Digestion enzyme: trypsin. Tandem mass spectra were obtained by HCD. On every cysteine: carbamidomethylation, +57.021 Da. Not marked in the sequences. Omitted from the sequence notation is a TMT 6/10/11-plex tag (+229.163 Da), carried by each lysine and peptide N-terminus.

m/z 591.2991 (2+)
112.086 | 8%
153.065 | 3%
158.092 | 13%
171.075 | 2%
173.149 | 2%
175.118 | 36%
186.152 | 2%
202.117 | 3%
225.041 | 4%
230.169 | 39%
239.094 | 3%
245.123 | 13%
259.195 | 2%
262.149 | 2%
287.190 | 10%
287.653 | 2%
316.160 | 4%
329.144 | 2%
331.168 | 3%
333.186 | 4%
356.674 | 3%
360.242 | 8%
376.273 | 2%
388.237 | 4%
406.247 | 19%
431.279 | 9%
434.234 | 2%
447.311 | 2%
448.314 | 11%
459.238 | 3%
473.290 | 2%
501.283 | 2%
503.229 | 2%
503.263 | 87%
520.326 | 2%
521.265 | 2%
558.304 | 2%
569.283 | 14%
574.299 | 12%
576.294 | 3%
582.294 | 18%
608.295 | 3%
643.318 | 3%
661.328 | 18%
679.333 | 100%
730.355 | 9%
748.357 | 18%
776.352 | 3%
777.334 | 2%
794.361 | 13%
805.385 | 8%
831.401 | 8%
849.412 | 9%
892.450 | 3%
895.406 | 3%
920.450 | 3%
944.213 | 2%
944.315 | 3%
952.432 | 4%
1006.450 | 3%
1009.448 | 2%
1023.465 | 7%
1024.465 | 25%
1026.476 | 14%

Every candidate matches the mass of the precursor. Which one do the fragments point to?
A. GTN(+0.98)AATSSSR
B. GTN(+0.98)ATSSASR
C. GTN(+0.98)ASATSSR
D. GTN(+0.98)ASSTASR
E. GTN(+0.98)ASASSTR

It's D: GTN(+0.98)ASSTASR. How many b and y ions does each candidate match? 11 for A, 13 for B, 13 for C, 17 for D and 11 for E.

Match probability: 99%
Annotated peaks: {"175.118": "y1", "262.149": "y2", "333.186": "y3", "434.234": "y4", "521.265": "y5", "608.295": "y6", "679.333": "y7", "794.361": "y8", "895.406": "y9", "287.190": "b1", "388.237": "b2", "503.263": "b3", "574.299": "b4", "661.328": "b5", "748.357": "b6", "849.412": "b7", "920.450": "b8", "158.092": "y1-NH3", "245.123": "y2-NH3", "316.160": "y3-NH3", "331.168": "y7-H2O^2", "776.352": "y8-H2O", "777.334": "y8-NH3", "643.318": "b5-H2O", "730.355": "b6-H2O", "831.401": "b7-H2O", "259.195": "a1", "360.242": "a2", "892.450": "a8", "582.294": "parent-H2O^2", "112.086": "imm(R-NH3)", "230.169": "whole tag"}